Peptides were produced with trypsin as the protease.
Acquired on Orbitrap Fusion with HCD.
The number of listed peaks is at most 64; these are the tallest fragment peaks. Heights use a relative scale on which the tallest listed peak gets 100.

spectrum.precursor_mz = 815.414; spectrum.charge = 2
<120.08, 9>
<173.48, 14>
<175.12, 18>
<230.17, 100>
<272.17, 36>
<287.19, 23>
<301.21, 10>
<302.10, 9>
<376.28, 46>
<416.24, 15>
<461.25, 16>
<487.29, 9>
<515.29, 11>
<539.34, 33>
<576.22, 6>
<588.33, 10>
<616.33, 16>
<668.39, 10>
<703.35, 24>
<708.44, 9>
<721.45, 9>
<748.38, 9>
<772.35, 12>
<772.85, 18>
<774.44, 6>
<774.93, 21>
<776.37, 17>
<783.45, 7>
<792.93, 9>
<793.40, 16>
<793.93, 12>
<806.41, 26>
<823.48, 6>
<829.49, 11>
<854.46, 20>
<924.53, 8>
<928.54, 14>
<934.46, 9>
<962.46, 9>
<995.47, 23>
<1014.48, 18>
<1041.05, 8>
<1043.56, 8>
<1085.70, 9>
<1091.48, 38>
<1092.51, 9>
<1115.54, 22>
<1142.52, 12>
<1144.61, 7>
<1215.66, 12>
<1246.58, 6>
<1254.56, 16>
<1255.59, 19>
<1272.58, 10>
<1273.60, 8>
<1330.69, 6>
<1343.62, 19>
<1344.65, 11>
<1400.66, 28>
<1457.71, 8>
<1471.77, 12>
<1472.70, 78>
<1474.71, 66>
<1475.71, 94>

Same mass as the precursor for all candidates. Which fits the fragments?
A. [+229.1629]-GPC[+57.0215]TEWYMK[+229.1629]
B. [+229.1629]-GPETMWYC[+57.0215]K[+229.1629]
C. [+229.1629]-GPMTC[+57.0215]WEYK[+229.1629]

C: [+229.1629]-GPMTC[+57.0215]WEYK[+229.1629]. Count the b and y ions that match: 5 for A, 5 for B and 14 for C.

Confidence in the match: high, 99%
Fragment assignments: tag ion 230.17 | b_1+ 287.19 | y_1+ 376.28 | a_3+ 487.29 | b_3+ 515.29 | y_2+ 539.34 | b_4+ 616.33 | y_3+ 668.39 | b_5+ 776.37 | precursor-H2O++ 806.41 | y_4+ 854.46 | y_5+ 1014.48 | b_7+ 1091.48 | y_6+ 1115.54 | y_7+ 1246.58 | b_8+ 1254.56 | y_8+ 1343.62
Probably mixed in: [+229.1629]-ADATDYEFIK[+229.1629], charge 2, m/z 815.94; its peaks: b_2+ 416.24 | b_5+ 703.35 | y_5+ 928.54 | y_6+ 1043.56 | b_8+ 1142.52 | y_7+ 1144.61 | y_8+ 1215.66